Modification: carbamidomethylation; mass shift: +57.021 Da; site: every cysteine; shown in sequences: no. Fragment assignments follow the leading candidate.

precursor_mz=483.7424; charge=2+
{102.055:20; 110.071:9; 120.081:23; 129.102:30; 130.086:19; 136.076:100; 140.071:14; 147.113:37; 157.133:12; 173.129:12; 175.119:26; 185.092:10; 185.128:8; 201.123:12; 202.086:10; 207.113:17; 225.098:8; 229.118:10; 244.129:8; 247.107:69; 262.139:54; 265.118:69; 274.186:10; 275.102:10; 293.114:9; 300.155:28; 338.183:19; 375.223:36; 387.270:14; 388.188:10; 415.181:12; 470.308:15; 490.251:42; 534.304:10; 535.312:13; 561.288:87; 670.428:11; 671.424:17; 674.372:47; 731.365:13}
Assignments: 102.055 (a1), 129.102 (y1-H2O), 130.086 (y1-NH3), 136.076 (immonium Y), 147.113 (y1), 157.133 (LA-CO internal), 185.128 (LA internal), 201.123 (DL-CO internal), 229.118 (DL internal), 244.129 (y2-H2O), 262.139 (y2), 265.118 (a2), 275.102 (b2-H2O), 293.114 (b2), 300.155 (LAD internal), 375.223 (y3), 388.188 (b3-H2O), 415.181 (ADLD internal), 490.251 (y4), 561.288 (y5), 674.372 (y6)
Peptide candidates:
#1 EYLADLDK, 0.99
PTMs: none; Chemical formula: C43H67N9O16; Source protein: DNA-directed RNA polymerase subunit beta (rpoB, Q1LI20); Species: Cupriavidus metallidurans; Order not fixed by the main ion series: E1-Y2

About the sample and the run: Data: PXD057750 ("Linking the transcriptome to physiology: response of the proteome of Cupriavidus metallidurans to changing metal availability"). The material is from Cupriavidus metallidurans CH34. Sample details: medium: Tris-buffered mineral salt medium with sodium gluconate. Digestion protease: trypsin. Instrument: Orbitrap Exploris 480, HCD.